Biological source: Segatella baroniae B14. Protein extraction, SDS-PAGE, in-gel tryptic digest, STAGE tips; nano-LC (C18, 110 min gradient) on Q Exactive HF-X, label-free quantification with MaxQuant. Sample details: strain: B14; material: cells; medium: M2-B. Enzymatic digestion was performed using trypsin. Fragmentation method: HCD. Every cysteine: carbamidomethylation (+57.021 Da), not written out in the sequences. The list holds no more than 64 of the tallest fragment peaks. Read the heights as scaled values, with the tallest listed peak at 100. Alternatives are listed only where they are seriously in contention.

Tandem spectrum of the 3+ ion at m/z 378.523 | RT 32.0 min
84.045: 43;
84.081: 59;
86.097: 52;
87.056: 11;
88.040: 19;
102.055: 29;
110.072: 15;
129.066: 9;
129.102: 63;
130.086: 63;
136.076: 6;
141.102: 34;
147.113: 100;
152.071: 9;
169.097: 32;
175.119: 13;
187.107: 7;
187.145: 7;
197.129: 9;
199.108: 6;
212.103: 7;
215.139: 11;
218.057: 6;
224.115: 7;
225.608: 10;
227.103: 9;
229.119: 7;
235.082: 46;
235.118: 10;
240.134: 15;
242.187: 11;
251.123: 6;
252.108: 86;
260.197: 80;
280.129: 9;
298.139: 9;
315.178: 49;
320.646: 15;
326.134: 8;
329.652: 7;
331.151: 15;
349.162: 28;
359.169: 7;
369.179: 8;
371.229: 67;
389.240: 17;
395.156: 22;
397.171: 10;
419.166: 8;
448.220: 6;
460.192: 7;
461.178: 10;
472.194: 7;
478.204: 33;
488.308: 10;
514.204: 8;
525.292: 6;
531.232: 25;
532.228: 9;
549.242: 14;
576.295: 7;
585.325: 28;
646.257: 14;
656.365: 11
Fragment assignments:
147.113	y1
252.108	b2
260.197	y2
371.229	y3-18
129.102	y1-18
130.086	y1-17
84.081	imm(K-17)
86.097	imm(L/I)
235.082	b2-17
84.045	imm(E-18)
478.204	b4
102.055	imm(E)
349.162	b3
585.325	y5
531.232	b5-18
395.156	internal-PEAN[Ammonia-loss]
389.240	y3
110.072	imm(H)
331.151	b3-18
646.257	b6
549.242	b5
87.056	a1
656.365	y6
242.187	y2-18
488.308	y4
461.178	b4-17
235.118	internal-HP
397.171	internal-EAN[Ammonia-loss]V
227.103	internal-PE
280.129	internal-PEA-18
298.139	internal-PEA
326.134	internal-N[Ammonia-loss]VE
229.119	internal-VE
460.192	b4-18
224.115	a2
199.108	internal-PE-28
Match: NHPEAN[Ammonia-loss]VEIK
How sure: very likely, 90%
Close rivals: none
PTMs: ammonia loss on N6
Matched intensity: 75%
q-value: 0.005
Protein's organism: Segatella baroniae
Order not fixed by the main ion series: N1-H2